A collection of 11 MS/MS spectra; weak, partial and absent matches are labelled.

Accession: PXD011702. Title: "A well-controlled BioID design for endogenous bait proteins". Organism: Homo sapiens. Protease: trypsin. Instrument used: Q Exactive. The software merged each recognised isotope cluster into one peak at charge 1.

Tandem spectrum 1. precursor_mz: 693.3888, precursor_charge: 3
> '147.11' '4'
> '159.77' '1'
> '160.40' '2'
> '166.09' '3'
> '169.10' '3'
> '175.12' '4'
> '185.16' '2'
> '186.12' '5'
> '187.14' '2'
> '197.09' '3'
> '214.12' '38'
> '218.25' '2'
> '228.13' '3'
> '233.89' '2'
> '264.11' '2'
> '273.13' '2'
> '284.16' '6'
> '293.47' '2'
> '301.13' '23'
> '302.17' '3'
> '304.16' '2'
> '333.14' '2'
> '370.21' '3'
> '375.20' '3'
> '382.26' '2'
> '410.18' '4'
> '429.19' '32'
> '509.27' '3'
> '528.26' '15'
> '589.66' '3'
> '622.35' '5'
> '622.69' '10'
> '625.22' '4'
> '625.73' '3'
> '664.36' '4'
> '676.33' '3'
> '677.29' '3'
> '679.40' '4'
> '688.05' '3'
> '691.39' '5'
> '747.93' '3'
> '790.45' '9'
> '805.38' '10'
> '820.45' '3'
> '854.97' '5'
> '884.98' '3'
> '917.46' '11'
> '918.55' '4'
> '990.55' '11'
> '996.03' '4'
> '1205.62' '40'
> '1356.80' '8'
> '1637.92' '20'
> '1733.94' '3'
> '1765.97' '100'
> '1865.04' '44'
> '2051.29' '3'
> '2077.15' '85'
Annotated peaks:
y1+ +K: 147.11
y8+: 790.45
y9+ +K: 918.55
y13+: 1356.80
y16+ +GSH: 1637.92
y17++ +A: 854.97
y18+ +G: 1765.97
y19+ +V: 1865.04
y19+++: 622.35
b2+ +VN: 214.12
b4+ +VG: 370.21
b2-NH3+: 197.09
a2+: 186.12
VGA internal: 228.13
Proposed peptide: VNVGAGSHPNKVKVYGPGVAK (90%)
Error: +0.6 ppm
Explained intensity: 43%

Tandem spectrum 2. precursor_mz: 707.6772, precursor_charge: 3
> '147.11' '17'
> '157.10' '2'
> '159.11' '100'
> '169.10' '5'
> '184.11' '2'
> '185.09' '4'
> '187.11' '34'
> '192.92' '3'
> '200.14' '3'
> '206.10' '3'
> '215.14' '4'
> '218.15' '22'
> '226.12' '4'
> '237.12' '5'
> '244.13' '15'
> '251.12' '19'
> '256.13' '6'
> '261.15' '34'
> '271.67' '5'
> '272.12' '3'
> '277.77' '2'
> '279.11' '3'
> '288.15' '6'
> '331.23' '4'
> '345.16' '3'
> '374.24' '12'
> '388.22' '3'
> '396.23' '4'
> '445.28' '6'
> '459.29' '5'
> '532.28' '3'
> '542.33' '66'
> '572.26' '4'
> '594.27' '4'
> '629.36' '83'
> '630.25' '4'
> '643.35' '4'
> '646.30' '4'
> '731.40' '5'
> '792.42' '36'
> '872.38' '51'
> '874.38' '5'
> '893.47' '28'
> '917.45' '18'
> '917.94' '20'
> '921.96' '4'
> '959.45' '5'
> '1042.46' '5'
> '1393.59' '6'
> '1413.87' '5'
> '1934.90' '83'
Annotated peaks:
y1+ +K: 147.11
y2+ +A: 218.15
y3+ +L: 331.23
y4+ +Q: 459.29
y16++: 917.45
y17+ +T: 1934.90
b2+ +SV: 187.11
b3+ +T: 288.15
y2-H2O+: 200.14
y17-NH3++: 959.45
b2-H2O+: 169.10
a2+: 159.11
SPA internal: 256.13
CQL internal: 345.16
PALN internal: 396.23
Proposed peptide: SVTCTYSPALNKM(+15.99)FCQLAK (90%)
Error: -0.3 ppm
Explained intensity: 40%

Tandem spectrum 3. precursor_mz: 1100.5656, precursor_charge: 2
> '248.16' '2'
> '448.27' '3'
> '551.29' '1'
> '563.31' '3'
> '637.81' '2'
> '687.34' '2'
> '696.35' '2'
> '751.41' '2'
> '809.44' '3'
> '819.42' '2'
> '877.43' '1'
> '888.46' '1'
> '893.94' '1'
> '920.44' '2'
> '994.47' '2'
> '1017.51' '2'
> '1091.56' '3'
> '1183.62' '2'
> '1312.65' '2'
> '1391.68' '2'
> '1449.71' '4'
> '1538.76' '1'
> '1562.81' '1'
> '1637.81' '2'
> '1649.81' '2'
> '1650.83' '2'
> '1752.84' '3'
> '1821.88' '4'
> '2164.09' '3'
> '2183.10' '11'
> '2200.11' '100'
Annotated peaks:
y2+ +TK: 248.16
y4+ +SL: 448.27
y5+ +D: 563.31
y7+ +FV: 809.44
y11+: 1183.62
y12+ +E: 1312.65
y13+ +H: 1449.71
y14+ +L: 1562.81
y15+ +S: 1649.81
y16++ +H: 893.94
y18++ +SN: 994.47
b5+: 551.29
b7+ +SL: 751.41
b8+ +H: 888.46
b9+ +E: 1017.51
b13+: 1391.68
b13++: 696.35
b14+ +F: 1538.76
b15+ +V: 1637.81
b15++: 819.42
b16+ +D: 1752.84
b17++ +S: 920.44
b12-H2O++: 637.81
b13-H2O++: 687.34
b17-H2O+: 1821.88
parent-H2O++: 1091.56
parent+: 2200.11
Proposed peptide: LVSNHSLHETSSVFVDSLTK (99%)
Error: -0.2 ppm
Explained intensity: 90%

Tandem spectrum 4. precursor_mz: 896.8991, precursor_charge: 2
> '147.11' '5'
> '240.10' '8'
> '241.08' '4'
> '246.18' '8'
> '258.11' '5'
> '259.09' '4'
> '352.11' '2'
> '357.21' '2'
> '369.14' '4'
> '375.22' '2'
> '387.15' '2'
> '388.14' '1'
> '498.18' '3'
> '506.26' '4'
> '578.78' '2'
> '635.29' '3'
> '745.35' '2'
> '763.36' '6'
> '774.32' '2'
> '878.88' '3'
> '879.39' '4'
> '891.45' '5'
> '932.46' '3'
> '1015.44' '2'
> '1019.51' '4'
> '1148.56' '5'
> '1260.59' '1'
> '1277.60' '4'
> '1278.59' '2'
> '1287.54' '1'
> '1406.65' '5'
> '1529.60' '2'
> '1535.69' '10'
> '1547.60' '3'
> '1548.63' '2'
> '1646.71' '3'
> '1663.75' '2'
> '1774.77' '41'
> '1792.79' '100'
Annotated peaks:
y1+ +K: 147.11
y2+ +V: 246.18
y3+ +E: 375.22
y4+ +M: 506.26
y6+ +QE: 763.36
y7+ +K: 891.45
y8+ +Q: 1019.51
y9+ +E: 1148.56
y10+ +E: 1277.60
y11+ +E: 1406.65
y12+ +E: 1535.69
y13+ +Q: 1663.75
b2+ +EQ: 258.11
b3+ +E: 387.15
b10+: 1287.54
b12+ +ME: 1547.60
b12++: 774.32
b13+ +V: 1646.71
y3-H2O+: 357.21
y6-H2O+: 745.35
y10-NH3+: 1260.59
b2-H2O+: 240.10
b2-NH3+: 241.08
b3-H2O+: 369.14
b4-H2O+: 498.18
b12-H2O+: 1529.60
parent+: 1792.79
EEE internal: 388.14
Proposed peptide: EQEEEEQKQEMEVK (99%)
Error: +0.2 ppm
Explained intensity: 75%

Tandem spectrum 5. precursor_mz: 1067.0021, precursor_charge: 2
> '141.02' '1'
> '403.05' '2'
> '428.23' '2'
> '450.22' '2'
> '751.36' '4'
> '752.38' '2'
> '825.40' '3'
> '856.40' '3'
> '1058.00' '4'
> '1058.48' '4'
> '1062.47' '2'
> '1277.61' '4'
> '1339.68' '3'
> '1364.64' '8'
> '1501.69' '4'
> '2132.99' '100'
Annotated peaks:
y8+: 856.40
b11+: 1277.61
b13+ +HS: 1501.69
b13++: 751.36
y4-H2O+: 428.23
parent-H2O++: 1058.00
parent-NH3++: 1058.48
parent+: 2132.99
Proposed peptide: FGKPDKMDVRCHSDAEAAR (60%)

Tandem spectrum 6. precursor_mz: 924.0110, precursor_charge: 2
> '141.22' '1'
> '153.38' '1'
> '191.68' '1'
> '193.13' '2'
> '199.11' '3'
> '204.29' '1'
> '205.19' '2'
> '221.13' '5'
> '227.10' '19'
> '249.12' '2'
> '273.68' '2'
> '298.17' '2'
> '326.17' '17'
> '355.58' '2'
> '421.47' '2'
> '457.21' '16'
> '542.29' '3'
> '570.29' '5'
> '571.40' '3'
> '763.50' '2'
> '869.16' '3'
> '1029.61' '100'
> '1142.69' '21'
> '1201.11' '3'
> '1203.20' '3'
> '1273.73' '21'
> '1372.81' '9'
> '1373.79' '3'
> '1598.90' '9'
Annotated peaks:
y5+: 571.40
y9+: 1029.61
y10+ +I: 1142.69
y11+ +M: 1273.73
y12+ +V: 1372.81
y14+ +PE: 1598.90
b2+ +TF: 249.12
b4-H2O+: 457.21
a2+: 221.13
PE-CO internal: 199.11
PE internal: 227.10
PEV internal: 326.17
PEVMI internal: 570.29
Proposed peptide: TFPEVMIPVFDILLGR (90%)
Error: +0.6 ppm
Explained intensity: 87%

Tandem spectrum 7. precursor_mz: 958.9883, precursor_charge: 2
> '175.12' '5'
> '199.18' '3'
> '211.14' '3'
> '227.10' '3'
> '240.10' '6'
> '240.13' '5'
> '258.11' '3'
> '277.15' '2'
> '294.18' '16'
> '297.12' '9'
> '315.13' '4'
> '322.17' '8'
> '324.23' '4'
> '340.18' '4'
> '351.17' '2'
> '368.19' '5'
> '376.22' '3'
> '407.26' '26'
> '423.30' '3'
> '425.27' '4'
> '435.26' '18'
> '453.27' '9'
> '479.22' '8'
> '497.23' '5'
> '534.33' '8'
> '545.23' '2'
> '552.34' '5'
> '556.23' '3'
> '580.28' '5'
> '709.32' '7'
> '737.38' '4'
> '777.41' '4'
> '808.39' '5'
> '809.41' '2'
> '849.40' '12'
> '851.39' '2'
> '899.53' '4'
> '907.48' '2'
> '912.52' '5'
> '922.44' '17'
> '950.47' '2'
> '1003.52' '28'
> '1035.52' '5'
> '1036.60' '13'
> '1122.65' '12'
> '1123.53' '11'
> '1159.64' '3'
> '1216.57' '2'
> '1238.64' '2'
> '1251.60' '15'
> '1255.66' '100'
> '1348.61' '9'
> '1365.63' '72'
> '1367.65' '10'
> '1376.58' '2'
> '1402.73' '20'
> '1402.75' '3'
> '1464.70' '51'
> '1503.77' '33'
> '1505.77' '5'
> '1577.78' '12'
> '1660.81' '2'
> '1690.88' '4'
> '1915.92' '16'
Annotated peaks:
y1+ +R: 175.12
y5+: 580.28
y6+ +E: 709.32
y7+ +V: 808.39
y8+ +N: 922.44
y9+ +L: 1035.52
y11+ +ES: 1251.60
y12+ +N: 1365.63
y13+ +V: 1464.70
y14+ +L: 1577.78
y15+ +L: 1690.88
b2+ +EP: 227.10
b3+ +L: 340.18
b4+ +L: 453.27
b5+ +V: 552.34
y12-NH3+: 1348.61
b3-H2O+: 322.17
b4-H2O+: 435.26
b5-H2O+: 534.33
b7-H2O+: 777.41
parent-NH3++: 950.47
PLL internal: 324.23
Proposed peptide: EPLLVNESLNVENSGFR (99%)
Error: -1.0 ppm
Explained intensity: 40%

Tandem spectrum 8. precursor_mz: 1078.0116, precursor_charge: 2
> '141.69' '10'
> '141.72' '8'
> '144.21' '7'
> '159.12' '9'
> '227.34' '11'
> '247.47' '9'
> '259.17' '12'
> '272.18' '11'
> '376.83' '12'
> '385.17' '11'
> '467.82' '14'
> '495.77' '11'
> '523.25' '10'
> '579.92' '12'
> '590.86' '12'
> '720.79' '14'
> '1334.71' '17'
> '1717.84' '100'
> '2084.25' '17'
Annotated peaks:
y14+: 1717.84
Proposed peptide: (-17.03)-QQPTCPHELTRNYIAMNR (60%)

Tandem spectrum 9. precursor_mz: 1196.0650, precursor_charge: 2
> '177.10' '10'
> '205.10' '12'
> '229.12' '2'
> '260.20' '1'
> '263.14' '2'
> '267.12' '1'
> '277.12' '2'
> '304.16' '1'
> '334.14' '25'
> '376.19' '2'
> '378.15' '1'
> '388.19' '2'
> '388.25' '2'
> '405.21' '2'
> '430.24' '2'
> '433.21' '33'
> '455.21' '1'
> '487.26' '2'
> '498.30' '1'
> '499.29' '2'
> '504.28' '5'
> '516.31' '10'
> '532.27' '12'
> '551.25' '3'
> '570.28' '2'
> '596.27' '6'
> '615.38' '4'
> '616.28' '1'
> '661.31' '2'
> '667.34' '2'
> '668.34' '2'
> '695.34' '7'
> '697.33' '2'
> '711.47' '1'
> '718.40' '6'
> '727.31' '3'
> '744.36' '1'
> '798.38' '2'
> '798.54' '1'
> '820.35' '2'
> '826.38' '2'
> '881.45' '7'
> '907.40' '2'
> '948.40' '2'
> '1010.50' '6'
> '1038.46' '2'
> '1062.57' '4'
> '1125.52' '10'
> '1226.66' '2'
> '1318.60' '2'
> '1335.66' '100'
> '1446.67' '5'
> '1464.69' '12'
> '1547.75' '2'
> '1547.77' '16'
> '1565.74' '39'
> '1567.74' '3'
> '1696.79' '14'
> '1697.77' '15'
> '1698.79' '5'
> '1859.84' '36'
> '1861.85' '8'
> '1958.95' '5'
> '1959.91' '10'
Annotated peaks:
y2+ +LK: 260.20
y3+ +Q: 388.25
y4+ +Q: 516.31
y5+ +V: 615.38
y6+ +C: 718.40
y7+ +Y: 881.45
y8+ +E: 1010.50
y9+ +D: 1125.52
y11+ +PI: 1335.66
y11++: 668.34
y12+ +E: 1464.69
y13+ +T: 1565.74
y14+ +M: 1696.79
y15+ +Y: 1859.84
b2+ +GF: 205.10
b3+ +E: 334.14
b4+ +V: 433.21
b5+ +V: 532.27
b6+ +Y: 695.34
b7+ +M: 826.38
y4-H2O+: 498.30
y4-NH3+: 499.29
y12-H2O+: 1446.67
y13-H2O+: 1547.75
b9-H2O+: 1038.46
a2+: 177.10
a4+: 405.21
a5+: 504.28
a6+: 667.34
a7+: 798.38
EV internal: 229.12
VY internal: 263.14
FE internal: 277.12
FEV internal: 376.19
EPID internal: 455.21
Proposed peptide: GFEVVYMTEPIDEYCVQQLK (99%)
Error: -0.8 ppm
Explained intensity: 78%

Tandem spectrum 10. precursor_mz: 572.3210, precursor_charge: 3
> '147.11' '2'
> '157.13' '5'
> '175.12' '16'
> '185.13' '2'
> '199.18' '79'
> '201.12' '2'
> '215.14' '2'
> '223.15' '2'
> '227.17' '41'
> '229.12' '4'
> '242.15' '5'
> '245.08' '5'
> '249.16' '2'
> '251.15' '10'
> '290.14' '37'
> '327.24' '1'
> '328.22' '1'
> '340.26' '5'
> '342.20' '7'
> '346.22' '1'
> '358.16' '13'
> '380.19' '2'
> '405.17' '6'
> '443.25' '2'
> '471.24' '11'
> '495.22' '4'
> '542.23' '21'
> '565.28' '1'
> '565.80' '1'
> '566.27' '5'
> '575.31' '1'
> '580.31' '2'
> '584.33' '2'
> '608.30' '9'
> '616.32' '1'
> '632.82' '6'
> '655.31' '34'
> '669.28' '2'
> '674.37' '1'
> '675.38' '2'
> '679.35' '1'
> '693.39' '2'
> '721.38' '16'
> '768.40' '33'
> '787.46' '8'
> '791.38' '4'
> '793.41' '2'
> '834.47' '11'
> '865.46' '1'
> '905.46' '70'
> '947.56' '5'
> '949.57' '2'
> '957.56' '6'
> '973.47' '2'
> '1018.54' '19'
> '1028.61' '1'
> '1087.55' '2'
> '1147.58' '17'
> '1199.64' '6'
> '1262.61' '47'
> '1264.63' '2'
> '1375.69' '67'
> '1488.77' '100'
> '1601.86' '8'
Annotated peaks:
y1+ +R: 175.12
y2+ +D: 290.14
y3+ +D: 405.17
y4+ +H: 542.23
y5+ +L: 655.31
y6+ +L: 768.40
y7+ +H: 905.46
y8+ +I: 1018.54
y9+ +E: 1147.58
y10+ +D: 1262.61
y11+ +L: 1375.69
y12+ +I: 1488.77
y13+ +I: 1601.86
b2+ +LI: 227.17
b3+ +I: 340.26
b8+: 947.56
y11-H2O++: 679.35
a2+: 199.18
LD-CO internal: 201.12
IH-CO internal: 223.15
LD internal: 229.12
DE internal: 245.08
IH internal: 251.15
ILD internal: 342.20
LDE internal: 358.16
EIH internal: 380.19
ILDE internal: 471.24
DEIH internal: 495.22
Proposed peptide: LIILDEIHLLHDDR (99%)
Error: -0.1 ppm
Explained intensity: 84%

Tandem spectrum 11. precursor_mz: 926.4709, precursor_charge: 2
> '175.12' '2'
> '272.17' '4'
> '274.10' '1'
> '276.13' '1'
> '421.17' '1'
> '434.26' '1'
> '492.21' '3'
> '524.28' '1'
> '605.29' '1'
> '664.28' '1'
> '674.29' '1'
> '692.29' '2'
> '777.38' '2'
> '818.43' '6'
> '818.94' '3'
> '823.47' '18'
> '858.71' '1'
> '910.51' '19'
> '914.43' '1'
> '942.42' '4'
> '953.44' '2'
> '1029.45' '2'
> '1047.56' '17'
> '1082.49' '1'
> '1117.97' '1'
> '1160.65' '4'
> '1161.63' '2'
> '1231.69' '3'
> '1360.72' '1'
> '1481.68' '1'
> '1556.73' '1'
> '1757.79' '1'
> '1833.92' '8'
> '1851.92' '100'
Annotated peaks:
y1+ +R: 175.12
y2+ +P: 272.17
y8+: 823.47
y9+ +S: 910.51
y10+ +H: 1047.56
y10++: 524.28
y11+ +I: 1160.65
y12+ +A: 1231.69
y13+ +E: 1360.72
y16++ +GFA: 818.43
b3+ +TDG: 274.10
b4+ +F: 421.17
b5+ +A: 492.21
b7+ +EA: 692.29
b9+ +IH: 942.42
b10+ +S: 1029.45
b15+: 1481.68
b7-H2O+: 674.29
a9+: 914.43
parent+: 1851.92
GFA internal: 276.13
Proposed peptide: TDGFAEAIHSPQVAGVPR (99%)
Error: -0.1 ppm
Explained intensity: 88%